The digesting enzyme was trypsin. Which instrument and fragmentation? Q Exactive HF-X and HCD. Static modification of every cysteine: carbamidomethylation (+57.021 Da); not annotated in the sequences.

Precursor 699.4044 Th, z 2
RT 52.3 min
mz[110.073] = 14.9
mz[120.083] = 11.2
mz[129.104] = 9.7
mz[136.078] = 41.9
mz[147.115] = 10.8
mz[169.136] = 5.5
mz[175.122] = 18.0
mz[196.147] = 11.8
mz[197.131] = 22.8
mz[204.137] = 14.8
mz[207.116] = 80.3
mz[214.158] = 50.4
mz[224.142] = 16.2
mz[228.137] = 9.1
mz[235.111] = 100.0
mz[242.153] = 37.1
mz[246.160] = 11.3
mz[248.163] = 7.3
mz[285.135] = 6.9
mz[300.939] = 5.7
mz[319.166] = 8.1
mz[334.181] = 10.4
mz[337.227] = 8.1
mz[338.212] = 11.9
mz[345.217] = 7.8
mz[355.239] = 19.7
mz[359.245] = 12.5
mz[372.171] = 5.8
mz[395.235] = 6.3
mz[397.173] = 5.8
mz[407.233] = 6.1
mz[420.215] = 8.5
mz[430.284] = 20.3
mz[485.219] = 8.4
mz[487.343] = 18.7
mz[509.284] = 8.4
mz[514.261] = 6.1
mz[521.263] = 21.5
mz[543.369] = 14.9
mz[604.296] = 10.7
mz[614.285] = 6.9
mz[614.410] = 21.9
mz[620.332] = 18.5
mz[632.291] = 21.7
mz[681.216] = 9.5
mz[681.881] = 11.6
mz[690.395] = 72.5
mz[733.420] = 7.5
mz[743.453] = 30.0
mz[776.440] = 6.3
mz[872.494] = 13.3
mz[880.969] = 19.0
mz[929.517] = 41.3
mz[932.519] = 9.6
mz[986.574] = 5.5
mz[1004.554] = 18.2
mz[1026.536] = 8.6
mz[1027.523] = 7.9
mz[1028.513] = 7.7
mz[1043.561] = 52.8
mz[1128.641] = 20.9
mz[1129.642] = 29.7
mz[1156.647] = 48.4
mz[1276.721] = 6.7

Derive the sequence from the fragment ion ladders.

Precursor m/z 699.4044, charge 2+, neutral mass 1396.794 Da.

Beginning at water plus a proton (19.018), read the y ions from the C-terminus:
y1 175.122: +156.104 = R
y2 246.160: +71.038 = A
y3 359.245: +113.085 = L/I
y4 430.284: +71.039 = A
y5 543.369: +113.085 = L/I
y6 614.410: +71.041 = A
y7 743.453: +129.043 = E
y8 872.494: +129.041 = E
y9 929.517: +57.023 = G
y10 1043.561: +114.044 = N
y11 1156.647: +113.086 = L/I
Delta (MH+ - last y): 241.15 = maybe L/I + Q; order not shown

b series, N-terminal residue first, counted from a proton (1.007):
b2 242.153: +241.146 = maybe L/I + Q; order not shown
b3 355.239: +113.086 = L/I

Together the steps give {241.146}LNGEEALALAR, with each open stretch written as its mass. Read L as L or I.

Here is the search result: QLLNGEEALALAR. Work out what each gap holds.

QL weighs 241.143, for the gap of 241.146.
Peptide mass: 1396.767 Da (calculated).

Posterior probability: 0.99
Identified fragments: 175.122 is y1 | 246.160 is y2 | 359.245 is y3 | 430.284 is y4 | 543.369 is y5 | 614.410 is y6 | 743.453 is y7 | 872.494 is y8 | 929.517 is y9 | 1043.561 is y10 | 1156.647 is y11 | 242.153 is b2 | 355.239 is b3 | 1026.536 is y10-NH3 | 224.142 is b2-H2O | 337.227 is b3-H2O | 338.212 is b3-NH3 | 509.284 is b5-NH3 | 214.158 is a2 | 690.395 is precursor-H2O++ | 228.137 is int. LN